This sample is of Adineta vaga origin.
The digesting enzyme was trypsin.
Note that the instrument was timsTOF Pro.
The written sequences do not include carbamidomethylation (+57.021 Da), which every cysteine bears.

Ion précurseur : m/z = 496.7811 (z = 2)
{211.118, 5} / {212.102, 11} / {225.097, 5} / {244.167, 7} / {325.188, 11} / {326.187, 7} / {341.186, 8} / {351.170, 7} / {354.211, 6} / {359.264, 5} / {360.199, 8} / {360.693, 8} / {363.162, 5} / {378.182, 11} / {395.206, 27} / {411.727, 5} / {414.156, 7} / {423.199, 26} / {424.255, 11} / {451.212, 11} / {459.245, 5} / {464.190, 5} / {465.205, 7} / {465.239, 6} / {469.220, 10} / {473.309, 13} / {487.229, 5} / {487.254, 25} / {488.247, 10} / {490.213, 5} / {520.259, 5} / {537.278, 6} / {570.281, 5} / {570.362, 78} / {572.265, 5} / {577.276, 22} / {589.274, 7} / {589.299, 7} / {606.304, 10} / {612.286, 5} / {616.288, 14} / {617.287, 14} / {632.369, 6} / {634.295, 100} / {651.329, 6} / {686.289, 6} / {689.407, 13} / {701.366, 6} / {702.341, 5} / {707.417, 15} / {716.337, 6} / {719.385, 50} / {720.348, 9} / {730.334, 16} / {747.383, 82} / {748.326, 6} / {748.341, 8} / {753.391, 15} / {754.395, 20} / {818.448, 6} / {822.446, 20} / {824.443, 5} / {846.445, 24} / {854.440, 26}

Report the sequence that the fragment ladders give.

The precursor's neutral mass is 991.548 Da, given m/z 496.7811 and charge 2+.

The y series is read from the C-terminus and starts from water plus a proton (19.018):
y(n) 359.264: +340.246 = unidentified residues
y(n) 473.309: +114.045 = N
y(n) 570.362: +97.053 = P
y(n) 707.417: +137.055 = H
y(n) 822.446: +115.029 = D
From: last y ion; to: whole peptide (MH+); difference: 170.11 = a gap that may be A + V, or G + L/I (this step gives no order)

b ions read from the N-terminal end; the starting point is a proton (1.007):
b(n) 423.199: +422.192 = unidentified residues
b(n) 520.259: +97.060 = P
b(n) 634.295: +114.036 = N
b(n) 747.383: +113.088 = L/I
b(n) 846.445: +99.062 = V
Spacing between the final b ion and MH+ minus water: 128.10 = K

Putting the steps together: (170.11 Da)DHPNLVK. This is not a full sequence. L = Leu or Ile.

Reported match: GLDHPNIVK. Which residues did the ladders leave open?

Gap 170.11 -> GL (170.106)
Calculated mass 991.545 Da; observed 991.548 Da.

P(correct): 0.99
Annotated peaks:
212.10  b4^2+
325.19  PNI internal
354.21  y6^2+
359.26  y3
395.21  a4
411.73  y7^2+
423.20  b4
424.26  PNIV internal
464.19  DHPN internal
473.31  y4
520.26  b5
570.36  y5
606.30  a6
616.29  b6-H2O
634.30  b6
707.42  y6
719.39  a7
747.38  b7
818.45  a8
822.45  y7
846.45  b8
Further peaks fit a co-eluting peptide: HTFTFNPK, 2+, precursor 496.25. Ions: y2 244.17, b4 487.23, b6 748.34, y6 753.39, y7 854.44